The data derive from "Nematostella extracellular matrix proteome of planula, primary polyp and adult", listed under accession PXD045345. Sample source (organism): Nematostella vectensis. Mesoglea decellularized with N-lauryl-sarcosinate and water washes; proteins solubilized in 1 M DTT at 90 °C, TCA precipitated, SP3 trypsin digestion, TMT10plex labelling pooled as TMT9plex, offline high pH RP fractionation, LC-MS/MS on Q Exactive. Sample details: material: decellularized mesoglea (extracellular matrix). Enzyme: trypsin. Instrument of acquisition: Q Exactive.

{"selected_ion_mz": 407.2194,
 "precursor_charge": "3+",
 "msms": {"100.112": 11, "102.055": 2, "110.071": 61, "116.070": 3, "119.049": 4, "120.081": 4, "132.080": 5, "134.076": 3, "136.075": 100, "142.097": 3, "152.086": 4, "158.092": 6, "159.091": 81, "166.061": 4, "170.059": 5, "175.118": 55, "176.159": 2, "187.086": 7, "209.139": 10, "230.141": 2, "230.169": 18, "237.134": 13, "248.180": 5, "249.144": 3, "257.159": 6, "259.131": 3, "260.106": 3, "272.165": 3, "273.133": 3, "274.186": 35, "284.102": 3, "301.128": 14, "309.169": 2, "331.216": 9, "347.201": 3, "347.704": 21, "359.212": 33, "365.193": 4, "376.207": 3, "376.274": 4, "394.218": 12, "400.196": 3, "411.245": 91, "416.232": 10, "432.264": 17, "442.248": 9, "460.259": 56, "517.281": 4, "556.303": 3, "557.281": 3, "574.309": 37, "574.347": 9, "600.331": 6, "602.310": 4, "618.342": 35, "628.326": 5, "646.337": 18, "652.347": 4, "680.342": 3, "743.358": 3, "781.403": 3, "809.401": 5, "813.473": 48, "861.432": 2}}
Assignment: [TMT6plex]-ETWYHVR, 0.99
Modifications: a TMT 6/10/11-plex tag on the N-terminus; Protein: MACPF domain-containing protein (NEMVEDRAFT_v1g196264, A7RF42); Residues: 623-629; Protein's organism: Nematostella vectensis; Stretches of unproven order: none
Peak annotations:
102.055: imm. E
110.071: imm. H
136.075: imm. Y
158.092: y1-NH3
159.091: imm. W
175.118: y1
209.139: int(HV-CO)
230.169: intact tag
237.134: int(HV)
257.159: y2-NH3
273.133: int(YH-CO)
274.186: y2
301.128: int(YH)
331.216: a1
359.212: b1
394.218: y3-NH3
400.196: int(YHV)
411.245: y3
432.264: a2
442.248: b2-H2O
460.259: b2
557.281: y4-NH3
574.309: y4
618.342: a3
628.326: b3-H2O
646.337: b3
743.358: y5-NH3
781.403: a4
809.401: b4
861.432: y6